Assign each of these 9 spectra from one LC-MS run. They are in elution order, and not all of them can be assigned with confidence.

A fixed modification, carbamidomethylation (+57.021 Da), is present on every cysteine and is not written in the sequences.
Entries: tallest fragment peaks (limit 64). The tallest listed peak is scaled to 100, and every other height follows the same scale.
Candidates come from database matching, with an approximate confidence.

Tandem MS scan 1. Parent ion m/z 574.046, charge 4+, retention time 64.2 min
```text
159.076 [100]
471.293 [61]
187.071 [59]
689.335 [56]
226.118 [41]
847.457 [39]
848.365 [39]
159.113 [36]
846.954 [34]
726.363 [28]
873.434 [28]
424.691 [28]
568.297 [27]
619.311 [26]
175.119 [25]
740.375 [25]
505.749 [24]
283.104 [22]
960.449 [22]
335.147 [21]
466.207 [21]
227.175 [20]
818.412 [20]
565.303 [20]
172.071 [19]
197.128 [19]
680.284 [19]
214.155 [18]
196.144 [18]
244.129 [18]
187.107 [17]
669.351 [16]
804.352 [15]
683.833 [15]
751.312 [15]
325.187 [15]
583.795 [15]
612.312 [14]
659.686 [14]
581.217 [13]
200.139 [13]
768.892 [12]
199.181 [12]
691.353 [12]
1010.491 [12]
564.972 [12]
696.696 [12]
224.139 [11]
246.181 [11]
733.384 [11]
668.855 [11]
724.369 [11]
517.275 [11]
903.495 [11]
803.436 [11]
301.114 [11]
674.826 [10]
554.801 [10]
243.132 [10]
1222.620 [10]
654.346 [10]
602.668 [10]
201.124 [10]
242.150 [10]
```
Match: DAEGNLSDDKLREVAAHPQVK as its M+1 isotope (probable)
Mods: none; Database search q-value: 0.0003; Neutral mass: 2292.155 Da (M+1 peak); Order not fixed by the main ion series: D1-A2, G4-N5, D8-H17, P18-Q19, V20-K21
Peaks accounted for:
246.181  y2
471.293  y4
803.436  y14++
846.954  y15++
564.972  y15+++
903.495  y16++
602.668  y16+++
659.686  y18+++
187.071  b2
159.076  a2
242.150  internal VAA
283.104  internal EGN-H2O
301.114  internal EGN
325.187  internal PQV
565.303  y15+++ isotope
847.457  y15++ isotope

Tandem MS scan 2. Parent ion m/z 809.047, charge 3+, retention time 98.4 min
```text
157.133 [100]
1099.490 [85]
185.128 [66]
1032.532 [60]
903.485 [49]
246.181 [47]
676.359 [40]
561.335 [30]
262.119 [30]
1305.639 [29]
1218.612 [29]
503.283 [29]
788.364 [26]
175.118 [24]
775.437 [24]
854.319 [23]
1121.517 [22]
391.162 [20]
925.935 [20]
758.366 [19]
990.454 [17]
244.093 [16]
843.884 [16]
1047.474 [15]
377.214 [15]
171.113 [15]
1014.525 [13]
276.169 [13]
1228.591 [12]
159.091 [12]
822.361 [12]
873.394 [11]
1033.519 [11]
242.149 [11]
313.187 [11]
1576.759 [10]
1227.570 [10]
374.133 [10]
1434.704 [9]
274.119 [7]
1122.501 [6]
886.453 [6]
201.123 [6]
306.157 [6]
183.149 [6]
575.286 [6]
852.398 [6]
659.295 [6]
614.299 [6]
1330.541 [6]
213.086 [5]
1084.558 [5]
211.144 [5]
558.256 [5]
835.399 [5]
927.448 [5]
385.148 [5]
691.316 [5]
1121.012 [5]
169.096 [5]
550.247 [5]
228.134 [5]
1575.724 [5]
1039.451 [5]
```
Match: AIFNEFQGGSFKPEDVD[-18.0106]GSGDVK (possible) or AIFNEFQGGSFKPEDVDGSGD[-18.0106]VK (possible) or AIFNEFQGGSFKPEDVDGS[-18.0106]GDVK (unlikely)
Neutral mass: 2424.119 Da
Peaks accounted for (first sequence):
246.181  y2
659.295  y7
758.366  y8
873.394  y9
1099.490  y11
550.247  y11++
1227.570  y12
614.299  y12++
1575.724  y16
788.364  y16++
852.398  y17++
925.935  y18++
990.454  y19++
1047.474  y20++
1121.012  y21++
185.128  b2
575.286  b5
843.884  y17-NH3++
558.256  b5-NH3
157.133  a2
244.093  internal NE
262.119  internal FN
276.169  internal FK
391.162  internal FNE

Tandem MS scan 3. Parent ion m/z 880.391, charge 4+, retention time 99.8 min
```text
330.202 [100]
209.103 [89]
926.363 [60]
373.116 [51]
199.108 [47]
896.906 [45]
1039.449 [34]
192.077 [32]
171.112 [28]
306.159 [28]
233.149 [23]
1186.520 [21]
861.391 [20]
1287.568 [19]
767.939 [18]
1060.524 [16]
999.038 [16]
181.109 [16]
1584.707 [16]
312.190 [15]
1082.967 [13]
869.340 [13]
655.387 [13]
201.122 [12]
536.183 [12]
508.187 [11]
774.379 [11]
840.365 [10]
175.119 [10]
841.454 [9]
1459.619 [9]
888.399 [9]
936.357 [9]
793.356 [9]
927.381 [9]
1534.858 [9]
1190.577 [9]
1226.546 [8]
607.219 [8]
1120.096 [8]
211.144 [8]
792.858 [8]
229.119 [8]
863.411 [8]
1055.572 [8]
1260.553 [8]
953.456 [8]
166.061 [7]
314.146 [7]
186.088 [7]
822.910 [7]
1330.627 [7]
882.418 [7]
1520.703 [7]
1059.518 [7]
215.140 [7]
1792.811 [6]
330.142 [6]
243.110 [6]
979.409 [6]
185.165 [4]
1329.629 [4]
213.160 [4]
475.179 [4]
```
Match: AHPFTGNDLHLNM[+15.9949]QEAPCDYASGNAFQGGAPTI as its M+1 isotope (likely) or AHPFTGNDLHLNM[+15.9949]QEAPCDYASGN[+0.9840]AFQGGAPTI (unlikely) or AHPFTGNDLHLNM[+15.9949]QEAPCDYASGNAFQ[+0.9840]GGAPTI (unlikely)
Neutral mass: 3517.535 Da (M+1 peak)
Peaks accounted for (first sequence):
233.149  y2
330.202  y3
1190.577  y13
209.103  b2
306.159  b3
840.365  b8
953.456  b9
861.391  b15++
1792.811  b16
896.906  b16++
1082.967  b19++
215.140  y2-H2O
312.190  y3-H2O
888.399  b16-NH3++
181.109  a2
186.088  internal GGA
243.110  internal GNA
314.146  internal QGGA
330.142  internal ASGN
373.116  internal PCD
536.183  internal PCDY
607.219  internal PCDYA

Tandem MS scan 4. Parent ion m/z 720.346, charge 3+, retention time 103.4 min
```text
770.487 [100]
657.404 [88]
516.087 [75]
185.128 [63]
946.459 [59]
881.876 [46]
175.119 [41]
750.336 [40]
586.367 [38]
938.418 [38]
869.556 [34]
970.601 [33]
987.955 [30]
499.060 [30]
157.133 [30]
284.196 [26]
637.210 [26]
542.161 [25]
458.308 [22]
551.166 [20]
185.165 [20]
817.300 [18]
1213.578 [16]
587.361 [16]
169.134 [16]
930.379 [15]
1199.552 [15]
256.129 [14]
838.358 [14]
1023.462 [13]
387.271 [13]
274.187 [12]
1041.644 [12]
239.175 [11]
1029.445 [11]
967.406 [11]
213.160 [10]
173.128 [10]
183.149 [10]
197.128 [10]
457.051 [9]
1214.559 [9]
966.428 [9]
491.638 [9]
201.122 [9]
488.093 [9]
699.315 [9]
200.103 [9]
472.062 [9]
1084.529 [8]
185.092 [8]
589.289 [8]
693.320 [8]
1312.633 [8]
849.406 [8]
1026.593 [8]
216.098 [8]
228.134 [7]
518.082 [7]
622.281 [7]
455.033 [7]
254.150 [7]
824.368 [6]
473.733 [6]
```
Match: IAVISYDNSIDPVGACVGMR plus a sodium ion in place of a proton (+21.982 Da), site not determined (probable)
Neutral mass: 2158.016 Da
Peaks accounted for:
175.119  y1
622.281  y5
693.320  y6
750.336  y7
849.406  y8
946.459  y9
473.733  y9++
699.315  y13++
838.358  y15++
881.876  y16++
938.418  y17++
987.955  y18++
1023.462  y19++
185.128  b2
284.196  b3
1213.578  b11
157.133  a2
228.134  internal VGA
254.150  internal PVG

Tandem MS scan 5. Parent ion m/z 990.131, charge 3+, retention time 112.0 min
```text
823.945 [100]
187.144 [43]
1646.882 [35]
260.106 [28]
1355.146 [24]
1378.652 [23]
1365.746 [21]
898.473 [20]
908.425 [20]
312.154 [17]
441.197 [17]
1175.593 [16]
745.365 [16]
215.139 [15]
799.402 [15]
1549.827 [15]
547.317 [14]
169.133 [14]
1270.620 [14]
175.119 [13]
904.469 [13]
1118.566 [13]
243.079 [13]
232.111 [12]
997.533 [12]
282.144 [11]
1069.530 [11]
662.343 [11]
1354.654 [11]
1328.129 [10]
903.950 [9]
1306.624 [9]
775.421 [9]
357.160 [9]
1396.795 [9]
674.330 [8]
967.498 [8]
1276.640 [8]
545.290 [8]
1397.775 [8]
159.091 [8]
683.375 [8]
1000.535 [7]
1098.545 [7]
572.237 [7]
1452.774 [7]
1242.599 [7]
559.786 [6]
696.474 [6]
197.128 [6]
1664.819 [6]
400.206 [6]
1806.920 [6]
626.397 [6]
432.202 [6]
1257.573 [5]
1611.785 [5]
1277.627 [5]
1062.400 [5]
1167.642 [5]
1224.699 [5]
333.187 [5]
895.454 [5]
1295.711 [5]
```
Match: VCPVDEMGSWCPPSPTGLVVHDTLSAR as its M+1 isotope (confident)
Mods: only the fixed ones; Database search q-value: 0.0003; Neutral mass: 2967.371 Da (M+1 peak); Order not fixed by the main ion series: V1-C2, V4-W10, P15-T16, G17-L18, T23-L24, S25-A26
Peaks accounted for:
175.119  y1
333.187  y3
547.317  y5
662.343  y6
799.402  y7
400.206  y7++
898.473  y8
997.533  y9
1167.642  y11
1365.746  y13
683.375  y13++
1452.774  y14
1549.827  y15
775.421  y15++
1646.882  y16
823.945  y16++
1806.920  y17
903.950  y17++
1354.654  y25++
260.106  b2
357.160  b3
895.454  y17-NH3++
232.111  a2
169.133  internal PV-CO
187.144  internal TL-CO
197.128  internal PV
215.139  internal TL
282.144  internal PPS
312.154  internal PVD
441.197  internal PVDE
572.237  internal PVDEM
159.091  imm W
1355.146  y25++ isotope

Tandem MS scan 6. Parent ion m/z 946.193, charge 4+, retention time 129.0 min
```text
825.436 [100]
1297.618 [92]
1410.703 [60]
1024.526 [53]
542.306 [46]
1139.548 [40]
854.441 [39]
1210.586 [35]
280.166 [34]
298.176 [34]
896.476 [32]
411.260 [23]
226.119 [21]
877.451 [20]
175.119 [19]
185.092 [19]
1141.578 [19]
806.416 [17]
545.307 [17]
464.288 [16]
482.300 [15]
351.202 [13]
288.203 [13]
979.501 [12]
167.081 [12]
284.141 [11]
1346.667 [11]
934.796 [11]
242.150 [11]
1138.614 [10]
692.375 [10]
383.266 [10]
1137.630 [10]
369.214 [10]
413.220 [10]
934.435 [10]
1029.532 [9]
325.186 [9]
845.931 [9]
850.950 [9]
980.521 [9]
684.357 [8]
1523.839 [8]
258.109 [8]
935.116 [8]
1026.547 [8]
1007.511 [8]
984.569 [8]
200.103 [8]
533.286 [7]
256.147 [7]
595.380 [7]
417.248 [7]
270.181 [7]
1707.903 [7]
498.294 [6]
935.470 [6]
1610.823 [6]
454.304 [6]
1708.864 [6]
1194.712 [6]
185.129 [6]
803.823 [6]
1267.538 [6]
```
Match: LSEQFAEEYGCDAPQVSAQEAAQLLQAPWPGNVR, carrying a sodium ion in place of a proton (+21.982 Da) at an undetermined site (possible)
Neutral mass: 3780.743 Da
Peaks accounted for:
175.119  y1
542.306  y5
825.436  y7
413.220  y7++
896.476  y8
1024.526  y9
1137.630  y10
979.501  y18++
1141.578  y21++
1007.511  y9-NH3
325.186  internal PQV

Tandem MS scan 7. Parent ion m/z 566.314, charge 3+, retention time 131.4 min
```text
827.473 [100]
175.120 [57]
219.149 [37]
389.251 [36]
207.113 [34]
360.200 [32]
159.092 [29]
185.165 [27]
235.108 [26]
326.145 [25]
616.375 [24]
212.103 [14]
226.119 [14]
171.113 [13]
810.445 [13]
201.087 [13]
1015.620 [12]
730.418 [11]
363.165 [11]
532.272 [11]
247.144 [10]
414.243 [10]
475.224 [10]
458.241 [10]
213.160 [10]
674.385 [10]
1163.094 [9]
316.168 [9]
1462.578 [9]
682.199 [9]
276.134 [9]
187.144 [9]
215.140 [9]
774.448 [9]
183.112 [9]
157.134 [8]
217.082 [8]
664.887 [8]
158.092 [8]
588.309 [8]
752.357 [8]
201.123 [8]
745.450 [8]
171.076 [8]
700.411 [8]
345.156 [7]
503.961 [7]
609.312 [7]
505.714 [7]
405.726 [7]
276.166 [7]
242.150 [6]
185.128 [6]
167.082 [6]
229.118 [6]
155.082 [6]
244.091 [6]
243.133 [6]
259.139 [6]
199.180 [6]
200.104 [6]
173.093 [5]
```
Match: FVSFQLFPNNILTR as its M+1 isotope (confident)
Mods: none; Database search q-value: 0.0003; Neutral mass: 1695.920 Da (M+1 peak); Order not fixed by the main ion series: F1-V2, S3-Q5, L6-F7, N10-I11
Peaks accounted for:
175.120  y1
276.166  y2
389.251  y3
616.375  y5
730.418  y6
827.473  y7
414.243  y7++
247.144  b2
609.312  b5
158.092  y1-NH3
259.139  y2-NH3
810.445  y7-NH3
405.726  y7-NH3++
316.168  b3-H2O
219.149  a2
326.145  internal PNN
345.156  internal SFQ-H2O
363.165  internal SFQ

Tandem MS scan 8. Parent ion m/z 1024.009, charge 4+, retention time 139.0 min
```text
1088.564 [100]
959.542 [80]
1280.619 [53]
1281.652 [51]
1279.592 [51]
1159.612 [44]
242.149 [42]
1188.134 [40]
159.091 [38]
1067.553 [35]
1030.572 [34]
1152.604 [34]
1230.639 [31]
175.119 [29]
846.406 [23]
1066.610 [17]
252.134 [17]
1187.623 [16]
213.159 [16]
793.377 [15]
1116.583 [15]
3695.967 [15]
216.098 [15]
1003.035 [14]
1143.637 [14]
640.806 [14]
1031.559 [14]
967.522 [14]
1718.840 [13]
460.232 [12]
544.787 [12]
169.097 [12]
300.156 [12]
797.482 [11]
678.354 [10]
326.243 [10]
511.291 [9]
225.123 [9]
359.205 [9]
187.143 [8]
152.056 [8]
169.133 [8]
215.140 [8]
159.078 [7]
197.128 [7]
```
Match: IQSQSTSNPCTISQWAAVEALN[+0.9840]GTQEFLAPNNALFKR (likely)
Neutral mass: 4092.007 Da
Peaks accounted for:
175.119  y1
959.542  y8
1030.572  y9
967.522  y17++
1003.035  y18++
1067.553  y19++
1152.604  y21++
1188.134  y22++
242.149  b2
846.406  b8
225.123  b2-NH3
300.156  internal AVE
159.091  imm W

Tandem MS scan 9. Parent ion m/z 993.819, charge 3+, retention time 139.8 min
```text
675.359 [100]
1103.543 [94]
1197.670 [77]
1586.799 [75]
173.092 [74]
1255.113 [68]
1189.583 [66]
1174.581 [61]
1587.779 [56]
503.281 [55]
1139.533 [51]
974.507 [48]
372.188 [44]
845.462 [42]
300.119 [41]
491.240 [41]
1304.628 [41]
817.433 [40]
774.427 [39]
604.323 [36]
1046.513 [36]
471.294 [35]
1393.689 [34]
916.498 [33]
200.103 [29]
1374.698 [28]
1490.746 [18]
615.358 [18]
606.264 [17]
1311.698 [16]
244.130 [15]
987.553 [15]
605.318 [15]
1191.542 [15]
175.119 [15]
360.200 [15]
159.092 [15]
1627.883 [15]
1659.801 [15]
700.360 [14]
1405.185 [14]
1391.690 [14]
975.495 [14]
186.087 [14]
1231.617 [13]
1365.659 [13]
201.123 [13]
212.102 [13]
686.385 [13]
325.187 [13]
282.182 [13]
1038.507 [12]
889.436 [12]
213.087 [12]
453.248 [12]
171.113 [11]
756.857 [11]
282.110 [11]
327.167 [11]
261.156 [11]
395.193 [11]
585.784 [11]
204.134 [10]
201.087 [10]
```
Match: not identified
Neutral mass: 2978.435 Da

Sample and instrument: The study's record names Alteromonas macleodii and Ruegeria pomeroyi DSS-3. The sample: strain: DSS-3; material: cells; medium: acetate. The digestion used trypsin. Measurements were performed with Orbitrap Fusion as the instrument.